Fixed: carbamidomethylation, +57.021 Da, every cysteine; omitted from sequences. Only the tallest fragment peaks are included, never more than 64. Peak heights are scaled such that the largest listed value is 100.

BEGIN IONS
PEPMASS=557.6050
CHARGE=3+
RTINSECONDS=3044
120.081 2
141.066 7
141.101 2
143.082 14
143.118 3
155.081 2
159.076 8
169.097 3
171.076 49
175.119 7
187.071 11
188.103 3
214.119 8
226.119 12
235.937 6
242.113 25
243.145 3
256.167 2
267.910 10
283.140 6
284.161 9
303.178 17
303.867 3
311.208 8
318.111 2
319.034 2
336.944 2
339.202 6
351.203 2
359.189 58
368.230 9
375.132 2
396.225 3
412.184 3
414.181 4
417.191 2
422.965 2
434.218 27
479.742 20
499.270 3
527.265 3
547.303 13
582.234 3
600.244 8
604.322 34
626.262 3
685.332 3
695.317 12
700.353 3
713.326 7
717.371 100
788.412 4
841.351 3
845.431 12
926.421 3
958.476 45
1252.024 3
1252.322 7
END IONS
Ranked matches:
  GEMGPAGIP(+15.99)GAP(+15.99)GLMGAR (prob. 0.90)
Cleavages seen: 13 of 17
Protein: Collagen alpha-1(III) chain (COL3A1, P02461)
Position in protein: 396-413
Labelled peaks: 141.101: PA-CO internal | 143.082: P(+15.99)G-CO internal | 155.081: GP internal | 159.076: a2 | 169.097: PA internal | 171.076: P(+15.99)G internal | 175.119: y1 | 187.071: b2 | 226.119: GPA internal | 242.113: P(+15.99)GA internal | 283.140: GPAG internal | 284.161: GIP(+15.99) internal | 303.178: y3 | 318.111: b3 | 339.202: PAGI internal | 359.189: y7^2 | 375.132: b4 | 412.184: P(+15.99)GAP(+15.99)G internal | 417.191: y4-NH3 | 434.218: y4 | 479.742: y10^2 | 547.303: y5 | 582.234: b7-H2O | 600.244: b7 | 604.322: y6 | 685.332: a8 | 695.317: b8-H2O | 713.326: b8 | 717.371: y7 | 788.412: y8 | 845.431: y9 | 958.476: y10

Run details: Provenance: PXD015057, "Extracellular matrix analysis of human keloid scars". This sample is of Homo sapiens origin. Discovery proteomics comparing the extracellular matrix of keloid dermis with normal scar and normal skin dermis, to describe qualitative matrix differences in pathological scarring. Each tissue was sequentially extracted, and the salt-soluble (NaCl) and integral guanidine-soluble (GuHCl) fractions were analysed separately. Sample conditions: material: dermis (de-epithelialized skin); extract: 4 M guanidine hydrochloride (integral ECM fraction). The proteins underwent trypsin digestion. For these measurements the instrument was Q Exactive.